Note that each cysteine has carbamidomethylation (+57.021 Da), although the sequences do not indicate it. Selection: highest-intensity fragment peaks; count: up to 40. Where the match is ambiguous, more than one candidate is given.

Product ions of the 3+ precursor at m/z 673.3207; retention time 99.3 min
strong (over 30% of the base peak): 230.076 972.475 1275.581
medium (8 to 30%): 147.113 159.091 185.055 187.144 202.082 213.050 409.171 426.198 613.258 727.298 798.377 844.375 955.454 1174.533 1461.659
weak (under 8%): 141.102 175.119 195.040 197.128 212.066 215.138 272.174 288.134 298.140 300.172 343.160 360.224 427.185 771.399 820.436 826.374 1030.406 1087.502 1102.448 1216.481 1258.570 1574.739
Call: DNLTLWTSDPERDDNVK [0.99]
Mods: none | Elemental formula: C85H132N24O33 | Calculated mass: 2016.9389 Da | Explained intensity: 79% | Cleavages seen: 10 of 16 | Species: Schistosoma mansoni | Neutral mass: 2016.940 Da | Residues whose order the peaks leave open: D1-N2, P10-D14, N15-V16
Assigned peaks: y1 at 147.113, imm(W) at 159.091, internal LT-CO at 187.144, internal LT-H2O at 197.128, a2 at 202.082, b2-H2O at 212.066, b2-NH3 at 213.050, internal LT at 215.138, b2 at 230.076, internal LW-CO at 272.174, internal WT at 288.134, internal LW at 300.172, b3 at 343.160, y3 at 360.224, b4-H2O at 426.198, b4-NH3 at 427.185, internal PERDD at 613.258, internal PERDDN at 727.298, y8-NH3 at 955.454, y8 at 972.475, y9 at 1087.502, y10 at 1174.533, y11 at 1275.581, y12 at 1461.659, y13 at 1574.739

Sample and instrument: Sample organism: Schistosoma mansoni. The sample: material: male head; time: adult, 45 days after mouse infection; sex: male. Peptides were produced with trypsin as the protease.